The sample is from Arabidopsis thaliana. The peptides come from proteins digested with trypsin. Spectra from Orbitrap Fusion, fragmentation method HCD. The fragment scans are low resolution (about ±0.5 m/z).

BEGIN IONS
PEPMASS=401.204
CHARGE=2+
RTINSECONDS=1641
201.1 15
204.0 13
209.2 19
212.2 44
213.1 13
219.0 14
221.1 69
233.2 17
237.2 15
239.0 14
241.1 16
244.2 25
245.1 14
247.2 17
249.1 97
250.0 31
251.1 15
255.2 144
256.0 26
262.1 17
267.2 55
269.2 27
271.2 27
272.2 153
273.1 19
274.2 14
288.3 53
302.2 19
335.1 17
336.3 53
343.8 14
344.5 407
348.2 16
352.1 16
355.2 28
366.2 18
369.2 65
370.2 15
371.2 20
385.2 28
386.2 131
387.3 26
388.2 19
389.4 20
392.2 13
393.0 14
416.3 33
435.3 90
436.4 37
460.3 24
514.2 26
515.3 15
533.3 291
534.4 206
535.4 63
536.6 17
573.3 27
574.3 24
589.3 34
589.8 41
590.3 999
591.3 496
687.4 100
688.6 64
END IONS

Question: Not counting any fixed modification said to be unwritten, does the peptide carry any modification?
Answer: Modifications to report: none.

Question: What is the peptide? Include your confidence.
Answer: GGPGFNPR
Match probability: 99%

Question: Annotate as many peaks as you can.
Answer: 212.2 = b3 | 255.2 = y2-NH3 | 267.2 = y4^2 | 269.2 = b4 | 272.2 = y2 | 344.5 = y6^2 | 369.2 = y3-NH3 | 370.2 = y3-NH3+i | 386.2 = y3 | 387.3 = y3+i | 416.3 = b5 | 533.3 = y4 | 573.3 = y5-NH3 | 590.3 = y5 | 591.3 = y5+i | 687.4 = y6

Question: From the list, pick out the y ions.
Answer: y2, y3, y4, y5 and y6.

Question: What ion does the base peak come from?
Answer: At m/z 590.3 the ion is y5, which denotes the last 5 residues (GFNPR), charge 1+.